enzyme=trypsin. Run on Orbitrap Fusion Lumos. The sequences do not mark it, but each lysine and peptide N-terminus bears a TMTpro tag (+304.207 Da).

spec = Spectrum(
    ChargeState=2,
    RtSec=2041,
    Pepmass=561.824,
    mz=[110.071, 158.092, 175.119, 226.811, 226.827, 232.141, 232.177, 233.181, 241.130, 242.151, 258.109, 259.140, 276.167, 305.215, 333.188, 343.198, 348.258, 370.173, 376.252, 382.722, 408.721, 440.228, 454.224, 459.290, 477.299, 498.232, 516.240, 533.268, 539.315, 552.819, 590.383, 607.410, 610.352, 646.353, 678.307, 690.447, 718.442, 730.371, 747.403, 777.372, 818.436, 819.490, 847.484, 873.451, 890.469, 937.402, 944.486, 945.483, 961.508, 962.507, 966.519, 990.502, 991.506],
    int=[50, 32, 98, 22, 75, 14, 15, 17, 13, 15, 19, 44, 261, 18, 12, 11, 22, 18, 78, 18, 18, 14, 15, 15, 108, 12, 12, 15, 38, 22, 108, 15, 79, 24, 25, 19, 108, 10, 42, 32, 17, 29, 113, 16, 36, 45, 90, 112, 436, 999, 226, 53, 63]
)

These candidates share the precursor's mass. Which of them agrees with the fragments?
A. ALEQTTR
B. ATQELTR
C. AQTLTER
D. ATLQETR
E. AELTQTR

Answer: D

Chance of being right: 0.99
Marked peaks: 158.092 y1-NH3; 175.119 y1; 259.140 y2-NH3; 276.167 y2; 305.215 cleaved tag; 343.198 internal-TLQ; 348.258 a1; 376.252 b1; 459.290 b2-H2O; 477.299 b2; 516.240 y4-NH3; 533.268 y4; 552.819 precursor-H2O²⁺; 590.383 b3; 646.353 y5; 690.447 a4; 718.442 b4; 730.371 y6-NH3; 747.403 y6; 819.490 a5; 847.484 b5